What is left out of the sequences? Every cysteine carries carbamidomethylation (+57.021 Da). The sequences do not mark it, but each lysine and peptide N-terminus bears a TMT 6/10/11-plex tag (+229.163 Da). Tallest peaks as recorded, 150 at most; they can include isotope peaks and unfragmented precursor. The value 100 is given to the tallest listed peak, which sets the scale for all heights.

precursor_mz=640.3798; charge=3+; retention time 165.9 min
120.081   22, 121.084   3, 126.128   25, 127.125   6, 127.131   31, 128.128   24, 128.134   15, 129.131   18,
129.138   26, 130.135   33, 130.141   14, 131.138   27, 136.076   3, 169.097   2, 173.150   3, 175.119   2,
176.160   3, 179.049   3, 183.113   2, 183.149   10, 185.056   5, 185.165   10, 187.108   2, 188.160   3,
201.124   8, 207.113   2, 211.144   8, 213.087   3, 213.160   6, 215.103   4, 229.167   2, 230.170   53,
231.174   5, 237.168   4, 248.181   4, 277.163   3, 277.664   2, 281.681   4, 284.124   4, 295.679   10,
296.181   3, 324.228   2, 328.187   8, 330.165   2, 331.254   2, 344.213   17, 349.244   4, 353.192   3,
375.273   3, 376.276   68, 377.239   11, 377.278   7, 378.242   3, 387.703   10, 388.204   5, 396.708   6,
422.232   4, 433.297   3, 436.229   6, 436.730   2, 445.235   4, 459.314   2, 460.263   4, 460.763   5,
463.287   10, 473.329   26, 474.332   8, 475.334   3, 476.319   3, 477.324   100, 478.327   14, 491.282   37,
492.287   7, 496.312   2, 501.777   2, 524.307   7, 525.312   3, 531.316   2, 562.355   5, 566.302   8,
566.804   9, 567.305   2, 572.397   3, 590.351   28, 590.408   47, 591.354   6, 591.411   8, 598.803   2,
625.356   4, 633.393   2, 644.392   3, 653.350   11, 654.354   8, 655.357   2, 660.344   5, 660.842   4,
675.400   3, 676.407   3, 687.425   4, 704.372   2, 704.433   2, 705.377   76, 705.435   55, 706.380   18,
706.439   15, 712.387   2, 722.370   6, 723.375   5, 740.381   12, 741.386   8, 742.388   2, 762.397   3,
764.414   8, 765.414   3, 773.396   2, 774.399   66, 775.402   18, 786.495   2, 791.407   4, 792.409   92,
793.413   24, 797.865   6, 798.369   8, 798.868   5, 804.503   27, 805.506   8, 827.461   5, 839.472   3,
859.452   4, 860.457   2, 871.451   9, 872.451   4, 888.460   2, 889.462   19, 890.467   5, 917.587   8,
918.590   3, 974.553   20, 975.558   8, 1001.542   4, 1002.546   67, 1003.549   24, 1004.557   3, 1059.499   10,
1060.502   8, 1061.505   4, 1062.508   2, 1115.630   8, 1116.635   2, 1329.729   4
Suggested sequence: NFVDSPIIVDITK
Estimated confidence: very strong
Other contenders: none close
Modifications: only the fixed ones
Elemental formula: C83[13C]8H149N17[15N]2O25
Calculated mass: 1918.1181 Da
Precursor mass error: -0.3 ppm
Share of listed intensity explained: 77%
Bond coverage: 12 of 12
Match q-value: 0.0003
Source protein: Lysosomal acid glucosylceramidase (GBA1, P04062)
Ions assigned: 120.081 [immonium F] | 121.084 [immonium F isotope] | 126.128 [reporter ion] | 127.125 [reporter ion] | 127.131 [reporter ion] | 128.128 [reporter ion] | 128.134 [reporter ion] | 129.131 [reporter ion] | 129.138 [reporter ion] | 130.135 [reporter ion] | 130.141 [reporter ion] | 131.138 [reporter ion] | 183.149 [PI-CO internal] | 185.165 [IV-CO internal] | 187.108 [VD-CO internal] | 211.144 [PI internal] | 213.160 [IV internal] | 215.103 [VD internal] | 230.170 [intact tag] | 231.174 [intact tag isotope] | 324.228 [PII internal] | 328.187 [IVD internal] | 330.165 [DIT internal] | 344.213 [b1] | 376.276 [y1] | 377.278 [y1 isotope] | 459.314 [y2-H2O] | 463.287 [a2] | 477.324 [y2] | 478.327 [y2 isotope] | 491.282 [b2] | 492.287 [b2 isotope] | 562.355 [a3] | 572.397 [y3-H2O] | 590.351 [b3] | 590.408 [y3] | 591.354 [b3 isotope] | 591.411 [y3 isotope] | 687.425 [y4-H2O] | 705.377 [b4] | 705.435 [y4] | 706.380 [b4 isotope] | 706.439 [y4 isotope] | 764.414 [a5] | 765.414 [a5 isotope] | 774.399 [b5-H2O] | 775.402 [b5-H2O isotope] | 786.495 [y5-H2O] | 792.409 [b5] | 793.413 [b5 isotope] | 804.503 [y5] | 805.506 [y5 isotope] | 871.451 [b6-H2O] | 872.451 [b6-H2O isotope] | 889.462 [b6] | 890.467 [b6 isotope] | 917.587 [y6] | 918.590 [y6 isotope] | 974.553 [a7] | 975.558 [a7 isotope] | 1002.546 [b7] | 1003.549 [b7 isotope] | 1004.557 [b7 2nd isotope] | 1115.630 [b8] | 1116.635 [b8 isotope] | 1329.729 [b10]

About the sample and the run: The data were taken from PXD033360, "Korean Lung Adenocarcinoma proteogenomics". Source species: Homo sapiens. Recorded for this sample: material: lung tissue; clinical group: never-smoker lung adenocarcinoma without EGFR or ALK alteration; extract: tryptic peptides, high-pH reversed-phase fraction, global proteome; fraction: 6. Enzyme: trypsin. Instrument used: Q Exactive. Fragmentation used: HCD.